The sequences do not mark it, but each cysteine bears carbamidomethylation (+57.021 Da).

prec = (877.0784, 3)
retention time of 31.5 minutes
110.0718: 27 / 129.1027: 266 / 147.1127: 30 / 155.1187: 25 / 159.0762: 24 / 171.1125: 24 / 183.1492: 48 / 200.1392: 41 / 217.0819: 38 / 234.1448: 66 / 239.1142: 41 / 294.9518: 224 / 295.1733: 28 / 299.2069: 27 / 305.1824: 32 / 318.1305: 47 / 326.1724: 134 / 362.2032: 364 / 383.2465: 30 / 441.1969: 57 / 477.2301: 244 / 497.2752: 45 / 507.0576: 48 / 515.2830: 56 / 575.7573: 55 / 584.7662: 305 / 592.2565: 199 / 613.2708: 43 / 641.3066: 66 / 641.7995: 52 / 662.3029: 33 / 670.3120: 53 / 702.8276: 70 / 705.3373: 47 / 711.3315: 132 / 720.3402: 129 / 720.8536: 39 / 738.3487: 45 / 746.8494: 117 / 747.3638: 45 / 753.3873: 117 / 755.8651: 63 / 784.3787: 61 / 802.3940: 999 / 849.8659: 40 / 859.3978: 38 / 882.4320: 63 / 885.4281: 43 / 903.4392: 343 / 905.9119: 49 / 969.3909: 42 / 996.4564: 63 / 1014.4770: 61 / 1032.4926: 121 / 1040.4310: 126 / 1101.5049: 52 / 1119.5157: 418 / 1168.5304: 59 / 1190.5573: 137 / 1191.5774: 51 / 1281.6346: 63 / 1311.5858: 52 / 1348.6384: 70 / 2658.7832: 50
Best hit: KAVTDTHENGDLGTASETPLDDGASK - 0.99
Formula: C107H173N31O46
Calculated mass: 2628.2151 Da
Share of listed intensity explained: 79%
Bonds covered: 19 of 25
Protein match: Golgi-associated PDZ and coiled-coil motif-containing protein (GOPC, Q9HD26)
Protein's organism: Homo sapiens
Order not shown by the fragments: K1-A2, T4-D5, T6-H7, N9-D11, G13-T14
Peaks accounted for:
110.0718: 27 "immonium H" / 129.1027: 266 "y1-H2O" / 147.1127: 30 "y1" / 155.1187: 25 "none" / 159.0762: 24 "internal-GT" / 171.1125: 24 "internal-AV" / 183.1492: 48 "none" / 200.1392: 41 "b2" / 217.0819: 38 "internal-TD" / 234.1448: 66 "y2" / 239.1142: 41 "internal-TH" / 294.9518: 224 "none" / 295.1733: 28 "none" / 299.2069: 27 "b3" / 305.1824: 32 "y3" / 318.1305: 47 "internal-TDT" / 326.1724: 134 "internal-PLD" / 362.2032: 364 "y4" / 383.2465: 30 "none" / 441.1969: 57 "internal-PLDD" / 477.2301: 244 "y5" / 497.2752: 45 "b5-H2O" / 507.0576: 48 "none" / 515.2830: 56 "b5" / 575.7573: 55 "b11-H2O^2+" / 584.7662: 305 "b11^2+" / 592.2565: 199 "y6" / 613.2708: 43 "none" / 641.3066: 66 "b12^2+" / 641.7995: 52 "none" / 662.3029: 33 "none" / 670.3120: 53 "none" / 702.8276: 70 "none" / 705.3373: 47 "y7" / 711.3315: 132 "b14-H2O^2+" / 720.3402: 129 "b14^2+" / 720.8536: 39 "none" / 738.3487: 45 "none" / 746.8494: 117 "b15-H2O^2+" / 747.3638: 45 "none" / 753.3873: 117 "b7" / 755.8651: 63 "b15^2+" / 784.3787: 61 "y8-H2O" / 802.3940: 999 "y8" / 849.8659: 40 "none" / 859.3978: 38 "none" / 882.4320: 63 "b8" / 885.4281: 43 "y9-H2O" / 903.4392: 343 "y9" / 905.9119: 49 "b18-NH3^2+" / 969.3909: 42 "none" / 996.4564: 63 "none" / 1014.4770: 61 "y10-H2O" / 1032.4926: 121 "y10" / 1040.4310: 126 "none" / 1101.5049: 52 "y11-H2O" / 1119.5157: 418 "y11" / 1168.5304: 59 "b11" / 1190.5573: 137 "y12" / 1191.5774: 51 "none" / 1281.6346: 63 "none" / 1311.5858: 52 "none" / 1348.6384: 70 "none" / 2658.7832: 50 "none"

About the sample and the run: The sample originates from Homo sapiens. Cleavage enzyme: trypsin. Precursor fragmentation: HCD.